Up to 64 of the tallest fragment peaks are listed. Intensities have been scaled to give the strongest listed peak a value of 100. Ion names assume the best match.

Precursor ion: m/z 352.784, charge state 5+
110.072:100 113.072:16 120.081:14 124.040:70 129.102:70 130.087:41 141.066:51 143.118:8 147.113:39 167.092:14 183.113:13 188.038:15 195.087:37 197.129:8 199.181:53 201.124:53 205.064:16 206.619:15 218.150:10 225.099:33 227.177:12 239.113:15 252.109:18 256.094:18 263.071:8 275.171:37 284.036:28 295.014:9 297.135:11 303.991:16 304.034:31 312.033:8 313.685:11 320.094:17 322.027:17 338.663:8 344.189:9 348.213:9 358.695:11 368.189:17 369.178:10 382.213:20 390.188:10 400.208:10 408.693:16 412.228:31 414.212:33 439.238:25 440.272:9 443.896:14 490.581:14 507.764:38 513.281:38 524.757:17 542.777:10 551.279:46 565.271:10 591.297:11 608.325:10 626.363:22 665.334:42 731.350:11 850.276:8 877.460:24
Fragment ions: 110.072 = H immonium, 129.102 = y1-H2O, 130.087 = y1-NH3, 147.113 = y1, 167.092 = internal HG-CO, 195.087 = internal HG, 199.181 = a2, 201.124 = y2-NH3, 205.064 = internal GM[Oxidation], 206.619 = y4++, 218.150 = y2, 225.099 = internal SH, 227.177 = b2, 239.113 = internal TH, 252.109 = internal HGG, 263.071 = internal M[Oxidation]D, 275.171 = y3, 313.685 = y6++, 320.094 = internal GM[Oxidation]D, 382.213 = y7++, 412.228 = y4, 439.238 = y9++, 443.896 = y13+++, 507.764 = y10++, 513.281 = y5, 542.777 = y11-NH3++, 551.279 = y11++, 626.363 = y6, 665.334 = y13++, 877.460 = y9
Peptide call: ILGM[Oxidation]DLSHGGHLTHGAK
Confidence in the match: 0.99
Modifications: oxidation on M4
Chemical formula: C75H122N24O23S
Calculated monoisotopic mass: 1758.8835 Da
Matched intensity: 62%
Protein match: Serine hydroxymethyltransferase (glyA, A0ABN0BBL3)
Position in protein: 113-129
Order taken from the database: G3-M4, D5-L6

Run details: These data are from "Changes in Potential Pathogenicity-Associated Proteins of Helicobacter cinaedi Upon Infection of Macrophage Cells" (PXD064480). The sample originates from Helicobacter cinaedi CCUG 18818 = ATCC BAA-847. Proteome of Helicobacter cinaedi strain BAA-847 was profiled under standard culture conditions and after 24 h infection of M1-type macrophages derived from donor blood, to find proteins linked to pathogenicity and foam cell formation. Recorded for this sample: strain: ATCC BAA-847. The protease used was trypsin. Instrument: Q Exactive HF.